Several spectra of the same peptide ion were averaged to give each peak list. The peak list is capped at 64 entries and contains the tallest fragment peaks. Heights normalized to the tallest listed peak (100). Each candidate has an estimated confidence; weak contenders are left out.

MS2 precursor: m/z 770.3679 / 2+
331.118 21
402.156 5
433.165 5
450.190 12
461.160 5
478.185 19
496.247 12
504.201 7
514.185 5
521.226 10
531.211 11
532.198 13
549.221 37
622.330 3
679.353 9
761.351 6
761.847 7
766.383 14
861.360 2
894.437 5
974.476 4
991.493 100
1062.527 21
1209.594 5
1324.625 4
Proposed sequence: TNDFAPQSGSSSITK [99%]
Modified residues: none
Share of listed intensity explained: 92%
Bond coverage: 8 of 14
Residues whose order the peaks leave open: T1-N2, S10-K15
Ion assignments:
  331.12 b3
  450.19 a4
  461.16 b4-NH3
  478.19 b4
  496.25 y10++
  521.23 a5
  531.21 b5-H2O
  532.20 b5-NH3
  549.22 b5
  622.33 y6
  679.35 y7
  761.35 precursor-H2O++
  761.85 precursor-NH3++
  766.38 y8
  861.36 b8
  894.44 y9
  991.49 y10
  1062.53 y11
  1209.59 y12
  1324.63 y13

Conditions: The material is from Zea mays. The technique used to fragment the peptides was CID.